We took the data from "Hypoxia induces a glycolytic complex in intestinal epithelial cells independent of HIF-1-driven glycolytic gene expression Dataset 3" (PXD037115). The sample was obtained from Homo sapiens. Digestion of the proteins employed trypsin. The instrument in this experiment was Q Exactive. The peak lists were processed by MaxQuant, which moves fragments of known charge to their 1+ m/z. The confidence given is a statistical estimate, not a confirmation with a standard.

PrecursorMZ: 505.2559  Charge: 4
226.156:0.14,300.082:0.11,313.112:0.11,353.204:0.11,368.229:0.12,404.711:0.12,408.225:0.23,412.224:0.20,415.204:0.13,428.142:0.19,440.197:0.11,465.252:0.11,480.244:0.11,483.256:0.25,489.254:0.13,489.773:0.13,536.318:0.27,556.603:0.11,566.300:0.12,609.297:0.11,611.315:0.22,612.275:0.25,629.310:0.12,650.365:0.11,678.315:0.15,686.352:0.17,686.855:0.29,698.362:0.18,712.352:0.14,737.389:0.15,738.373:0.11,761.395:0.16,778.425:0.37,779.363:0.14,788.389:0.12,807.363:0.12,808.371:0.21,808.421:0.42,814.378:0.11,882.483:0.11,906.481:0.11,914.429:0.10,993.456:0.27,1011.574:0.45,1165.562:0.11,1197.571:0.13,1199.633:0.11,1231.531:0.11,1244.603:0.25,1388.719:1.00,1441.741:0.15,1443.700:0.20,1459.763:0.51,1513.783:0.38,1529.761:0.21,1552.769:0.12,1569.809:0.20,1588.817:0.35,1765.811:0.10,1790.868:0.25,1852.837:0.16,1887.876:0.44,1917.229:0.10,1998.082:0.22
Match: LNDSQAPKADAQQNKFNK picked at isotope +1 (confidence 0.45); LN[Deamidated]DSQAPKADAQQNKFNK (confidence 0.35); LNDSQ[Deamidated]APKADAQQNKFNK (confidence 0.10)
Species: Staphylococcus aureus
Ions assigned, assuming the first:
408.225	y3
536.318	y4
650.365	y5
778.425	y6
906.481	y7
489.254	y8²⁺
1388.719	y12
1459.763	y13
761.395	y6-NH3
686.352	y12-NH3²⁺
1441.741	y13-H2O
1569.809	y14-H2O
368.229	int(APKA)
483.256	int(PKADA)
611.315	int(PKADAQ)
686.855	y12-NH3²⁺ M+1